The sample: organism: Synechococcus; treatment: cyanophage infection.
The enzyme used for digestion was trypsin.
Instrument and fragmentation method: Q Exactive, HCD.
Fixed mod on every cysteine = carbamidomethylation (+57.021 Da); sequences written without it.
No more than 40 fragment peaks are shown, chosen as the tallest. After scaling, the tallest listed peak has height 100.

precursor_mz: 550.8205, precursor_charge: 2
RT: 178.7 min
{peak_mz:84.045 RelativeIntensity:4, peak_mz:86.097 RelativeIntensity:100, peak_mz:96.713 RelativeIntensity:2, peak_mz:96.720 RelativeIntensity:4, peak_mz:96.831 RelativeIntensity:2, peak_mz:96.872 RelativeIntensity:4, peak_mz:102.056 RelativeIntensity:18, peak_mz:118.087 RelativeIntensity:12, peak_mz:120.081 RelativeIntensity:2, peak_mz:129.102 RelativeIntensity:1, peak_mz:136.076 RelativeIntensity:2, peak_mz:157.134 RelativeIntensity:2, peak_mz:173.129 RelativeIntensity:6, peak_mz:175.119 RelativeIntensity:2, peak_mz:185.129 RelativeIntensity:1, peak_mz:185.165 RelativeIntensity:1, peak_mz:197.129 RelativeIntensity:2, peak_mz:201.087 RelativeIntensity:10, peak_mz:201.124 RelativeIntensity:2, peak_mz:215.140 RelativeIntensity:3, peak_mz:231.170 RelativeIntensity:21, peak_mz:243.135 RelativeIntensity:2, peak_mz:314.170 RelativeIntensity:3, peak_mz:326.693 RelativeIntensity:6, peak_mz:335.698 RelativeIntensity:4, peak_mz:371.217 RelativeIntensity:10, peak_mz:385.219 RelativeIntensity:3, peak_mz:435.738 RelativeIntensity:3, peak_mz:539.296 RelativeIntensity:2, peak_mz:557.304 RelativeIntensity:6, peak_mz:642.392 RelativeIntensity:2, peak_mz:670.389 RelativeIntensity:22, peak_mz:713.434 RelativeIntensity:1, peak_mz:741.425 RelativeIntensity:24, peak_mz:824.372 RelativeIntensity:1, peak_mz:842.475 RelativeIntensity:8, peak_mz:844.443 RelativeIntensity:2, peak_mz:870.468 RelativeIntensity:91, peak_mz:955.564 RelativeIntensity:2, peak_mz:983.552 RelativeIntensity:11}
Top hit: RLDATLAELV
P(correct): 0.99
Modifications: none; Chemical formula: C48H85N13O16; Bond coverage: 6 of 9; Residues whose order the peaks leave open: R1-D3, A4-T5
Fragment matches: 84.045 = imm E-H2O, 86.097 = imm L/I, 102.056 = imm E, 118.087 = y1+, 157.134 = int(LA-CO), 185.129 = int(LA), 197.129 = int(TL-H2O), 201.087 = int(AE), 215.140 = int(TL), 231.170 = y2+, 243.135 = int(EL), 314.170 = int(LAE), 326.693 = b6-H2O++, 335.698 = b6++, 371.217 = b7++, 385.219 = b3+, 435.738 = b8++, 539.296 = b5-H2O+, 557.304 = b5+, 642.392 = a6+, 670.389 = b6+, 713.434 = a7+, 741.425 = b7+, 842.475 = a8+, 870.468 = b8+, 983.552 = b9+